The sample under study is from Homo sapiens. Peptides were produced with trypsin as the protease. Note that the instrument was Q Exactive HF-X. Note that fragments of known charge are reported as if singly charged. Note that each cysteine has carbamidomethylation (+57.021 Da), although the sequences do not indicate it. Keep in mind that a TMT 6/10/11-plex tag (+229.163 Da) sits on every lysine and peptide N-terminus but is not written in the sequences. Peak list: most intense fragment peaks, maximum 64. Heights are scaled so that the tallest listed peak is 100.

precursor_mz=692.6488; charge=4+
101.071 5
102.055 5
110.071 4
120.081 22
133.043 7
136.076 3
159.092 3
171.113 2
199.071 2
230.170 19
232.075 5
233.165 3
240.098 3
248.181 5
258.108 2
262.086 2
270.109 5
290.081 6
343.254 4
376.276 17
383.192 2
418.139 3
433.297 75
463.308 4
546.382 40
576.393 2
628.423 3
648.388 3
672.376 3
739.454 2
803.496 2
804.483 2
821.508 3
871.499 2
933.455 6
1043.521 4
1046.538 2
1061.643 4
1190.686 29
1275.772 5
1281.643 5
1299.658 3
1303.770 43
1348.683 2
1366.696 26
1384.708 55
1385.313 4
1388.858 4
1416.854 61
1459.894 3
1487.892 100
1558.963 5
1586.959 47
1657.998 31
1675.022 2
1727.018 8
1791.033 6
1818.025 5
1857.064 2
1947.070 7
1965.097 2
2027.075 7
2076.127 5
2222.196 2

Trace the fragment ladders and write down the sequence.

The 4+ precursor ion, m/z 692.6488, has neutral mass 2766.566 Da.

The y-ion series, read from the C-terminus, with a start of 19.018 (water plus a proton):
y1 376.276: +357.258 = K(+229.16)
y2 433.297: +57.021 = G
y3 546.382: +113.085 = L/I
y5 821.508: +275.126 = maybe F + Q; order not shown
Interval from the last y ion to the full peptide (MH+): 1946.07 = residues not identified by this step

For the b series, read from the N-terminus and start from a proton (1.007):
b1 343.254: +342.247 = L/I with the terminal +229.16
b ion 1061.643: +718.389 = residues not identified by this step
b ion 1190.686: +129.043 = E
b ion 1303.770: +113.084 = L/I
b ion 1416.854: +113.084 = L/I
b ion 1487.892: +71.038 = A
b ion 1586.959: +99.067 = V
b ion 1657.998: +71.039 = A
b ion 1818.025: +160.027 = C(+57.02)
b ion 1947.070: +129.045 = E
b ion 2222.196: +275.126 = maybe F + Q; order not shown
What is left from the last b ion to MH+ less water: 527.37 = residues not identified by this step

From these steps alone: L<gap 718.389>ELLAVACE<gap 275.126>LGK. Any L could be I.

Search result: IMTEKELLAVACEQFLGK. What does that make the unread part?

Gap 718.389 -> MTEK[TMT6plex] (718.389)
Gap 275.126 -> QF (275.127)
The whole peptide comes to 2766.563 Da, against 2766.566 measured.

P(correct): 0.99
Peak assignments:
101.071 imm Q
102.055 imm E
120.081 imm F
133.043 imm C(cam)
171.113 internal AV
230.170 intact tag
232.075 internal AC
240.098 internal EQ-H2O
258.108 internal EQ
262.086 internal CE-CO
290.081 internal CE
343.254 b1+
376.276 y1+
418.139 internal CEQ
433.297 y2+
546.382 y3+
804.483 y5-NH3+
821.508 y5+
1061.643 b5+
1190.686 b6+
1275.772 a7+
1303.770 b7+
1388.858 a8+
1416.854 b8+
1459.894 a9+
1487.892 b9+
1558.963 a10+
1586.959 b10+
1657.998 b11+
1818.025 b12+
1947.070 b13+
2222.196 b15+